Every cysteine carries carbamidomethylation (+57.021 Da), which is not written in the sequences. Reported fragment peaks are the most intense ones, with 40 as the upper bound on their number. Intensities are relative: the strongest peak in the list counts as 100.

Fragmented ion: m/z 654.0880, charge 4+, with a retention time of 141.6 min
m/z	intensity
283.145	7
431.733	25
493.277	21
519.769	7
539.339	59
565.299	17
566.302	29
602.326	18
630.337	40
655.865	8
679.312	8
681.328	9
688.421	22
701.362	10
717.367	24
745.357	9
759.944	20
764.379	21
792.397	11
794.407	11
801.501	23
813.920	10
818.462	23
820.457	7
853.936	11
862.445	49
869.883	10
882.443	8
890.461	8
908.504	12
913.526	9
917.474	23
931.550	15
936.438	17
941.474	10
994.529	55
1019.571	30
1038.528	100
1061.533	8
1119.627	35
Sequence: HELLHPYPVMTEKPGEYVAQFK
Reliability: 0.90
Mods: none
Formula: C122H181N29O33S
Precursor mass error: +5.0 ppm
Share of listed intensity explained: 33%
Protein match: Proliferation-associated protein 2G4, putative (BN1205_109470, B9QP72)
Observed mass: 2612.323 Da
Order not fixed by the main ion series: H1-L4, P6-Y7, M10-K13, G15-K22
Fragment matches: 493.277 [b4], 519.769 [y9²⁺], 630.337 [b5], 764.379 [y13²⁺], 813.920 [y14²⁺], 853.936 [y15-NH3²⁺], 862.445 [y15²⁺], 890.461 [b7], 941.474 [y8], 1038.528 [y9]

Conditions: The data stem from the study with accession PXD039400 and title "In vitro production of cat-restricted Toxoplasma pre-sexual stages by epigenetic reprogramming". The study covers Homo sapiens and Toxoplasma gondii RH. The digest was prepared with trypsin. The data come from Q Exactive HF.